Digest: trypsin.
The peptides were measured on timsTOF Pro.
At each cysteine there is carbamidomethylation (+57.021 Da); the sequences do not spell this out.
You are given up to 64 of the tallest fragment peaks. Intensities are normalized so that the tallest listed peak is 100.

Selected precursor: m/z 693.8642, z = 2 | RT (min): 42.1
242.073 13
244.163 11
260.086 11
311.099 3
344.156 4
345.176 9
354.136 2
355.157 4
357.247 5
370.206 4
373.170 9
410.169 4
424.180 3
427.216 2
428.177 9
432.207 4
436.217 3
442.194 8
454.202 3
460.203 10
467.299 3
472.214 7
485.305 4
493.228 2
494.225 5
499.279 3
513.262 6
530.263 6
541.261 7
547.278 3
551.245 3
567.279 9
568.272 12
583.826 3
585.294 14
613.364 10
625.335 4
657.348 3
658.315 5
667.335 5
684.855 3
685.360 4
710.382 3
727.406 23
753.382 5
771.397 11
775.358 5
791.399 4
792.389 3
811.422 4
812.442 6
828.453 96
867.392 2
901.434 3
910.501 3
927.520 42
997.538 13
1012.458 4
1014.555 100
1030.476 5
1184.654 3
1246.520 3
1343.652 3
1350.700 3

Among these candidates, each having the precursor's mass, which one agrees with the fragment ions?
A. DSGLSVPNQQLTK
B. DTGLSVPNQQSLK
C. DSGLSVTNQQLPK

C, peptide DSGLSVTNQQLPK.

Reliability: 99%
Fragment ions: 242.07: b3-H2O | 244.16: y2 | 260.09: b3 | 344.16: int. TNQ | 345.18: a4 | 355.16: b4-H2O | 357.25: y3 | 370.21: int. QQL | 373.17: b4 | 432.21: a5 | 442.19: b5-H2O | 460.20: b5 | 467.30: y4-H2O | 472.21: int. TNQQ | 485.31: y4 | 541.26: b6-H2O | 583.83: y11-H2O²⁺ | 613.36: y5 | 684.86: precursor-H2O²⁺ | 685.36: precursor-H2O²⁺+i | 710.38: y6-NH3 | 727.41: y6 | 811.42: y7-NH3 | 828.45: y7 | 910.50: y8-NH3 | 927.52: y8 | 1012.46: b10-H2O | 1014.56: y9 | 1030.48: b10 | 1184.65: y11